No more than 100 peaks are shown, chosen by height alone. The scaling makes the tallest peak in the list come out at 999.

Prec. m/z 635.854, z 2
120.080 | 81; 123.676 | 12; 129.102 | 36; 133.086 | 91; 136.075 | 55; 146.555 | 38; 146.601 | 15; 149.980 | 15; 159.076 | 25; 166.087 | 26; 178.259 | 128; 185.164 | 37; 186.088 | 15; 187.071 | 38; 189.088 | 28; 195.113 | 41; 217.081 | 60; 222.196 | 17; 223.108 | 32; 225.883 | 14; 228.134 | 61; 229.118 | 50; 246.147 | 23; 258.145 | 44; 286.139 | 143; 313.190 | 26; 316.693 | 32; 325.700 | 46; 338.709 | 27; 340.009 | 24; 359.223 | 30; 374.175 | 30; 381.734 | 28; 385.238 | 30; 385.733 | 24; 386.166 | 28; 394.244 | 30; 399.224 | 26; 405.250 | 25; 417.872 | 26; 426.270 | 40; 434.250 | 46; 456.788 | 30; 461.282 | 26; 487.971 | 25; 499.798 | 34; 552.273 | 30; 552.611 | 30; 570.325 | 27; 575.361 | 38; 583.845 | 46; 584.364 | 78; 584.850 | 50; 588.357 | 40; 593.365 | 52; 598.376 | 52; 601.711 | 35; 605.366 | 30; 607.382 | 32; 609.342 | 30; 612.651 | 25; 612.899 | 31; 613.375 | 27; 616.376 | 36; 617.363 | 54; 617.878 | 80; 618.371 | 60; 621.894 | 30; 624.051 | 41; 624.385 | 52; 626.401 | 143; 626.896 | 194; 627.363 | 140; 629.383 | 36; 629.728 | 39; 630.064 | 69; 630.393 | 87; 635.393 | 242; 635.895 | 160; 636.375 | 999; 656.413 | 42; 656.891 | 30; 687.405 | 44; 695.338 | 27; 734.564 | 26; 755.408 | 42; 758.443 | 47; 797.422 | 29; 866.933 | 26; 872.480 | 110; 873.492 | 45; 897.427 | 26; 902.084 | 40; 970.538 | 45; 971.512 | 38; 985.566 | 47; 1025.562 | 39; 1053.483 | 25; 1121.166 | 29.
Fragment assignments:
y2: 246.147
y3: 359.223
y5: 616.376
y6: 687.405
y7: 758.443
y8: 872.480
y9: 985.566
b2: 187.071
b3: 286.139
b4: 399.224
b10: 1025.562
y2-H2O: 228.134
y2-NH3: 229.118
a2: 159.076
a3: 258.145
Candidate peptides: {"ADVINAAEKLQV": "confident"}
Intensity explained: 14% | Cleavages seen: 8 of 11 | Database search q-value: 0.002 | Organism: Homo sapiens | Observed mass: 1269.693 Da

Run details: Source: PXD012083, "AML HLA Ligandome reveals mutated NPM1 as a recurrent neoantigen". Taxon: Homo sapiens. Conditions of this sample: clinical group: acute myeloid leukemia; extract: HLA-bound peptides (immunoprecipitation). The peptides under study were measured in the absence of a protease digestion step. The technique used to fragment the peptides was HCD.